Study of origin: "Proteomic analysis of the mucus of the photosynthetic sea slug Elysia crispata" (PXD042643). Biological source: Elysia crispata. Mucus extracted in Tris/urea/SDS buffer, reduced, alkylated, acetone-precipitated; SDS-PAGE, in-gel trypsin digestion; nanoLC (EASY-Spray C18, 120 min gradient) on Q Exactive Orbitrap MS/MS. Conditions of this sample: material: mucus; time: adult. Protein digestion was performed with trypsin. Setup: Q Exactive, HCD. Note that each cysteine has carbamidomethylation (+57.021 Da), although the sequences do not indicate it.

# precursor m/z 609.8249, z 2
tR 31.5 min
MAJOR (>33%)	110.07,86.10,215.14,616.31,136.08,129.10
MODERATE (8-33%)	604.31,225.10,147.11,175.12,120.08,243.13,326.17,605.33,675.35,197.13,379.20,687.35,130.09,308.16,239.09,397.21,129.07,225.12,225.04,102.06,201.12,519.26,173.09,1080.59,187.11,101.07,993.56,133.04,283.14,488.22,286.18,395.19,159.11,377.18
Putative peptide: EITSLAPQTMK - very high, 99%
Mods: none; Molecular formula: C52H91N13O18S; Calculated monoisotopic mass: 1217.6326 Da; Error: +2.2 ppm; Matched intensity: 42%; Bond coverage: 5 of 10; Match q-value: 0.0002; Species: Elysia crispata; Residues whose order the peaks leave open: E1-I2, T3-L5, P7-Q8, T9-M10
Fragment assignments: 86.10 is immonium L/I, 215.14 is a2, 129.10 is y1-H2O, 604.31 is y5, 147.11 is y1, 243.13 is b2, 326.17 is b3-H2O, 675.35 is y6, 379.20 is y3, 130.09 is y1-NH3, 225.12 is b2-H2O, 102.06 is a1, 101.07 is immonium Q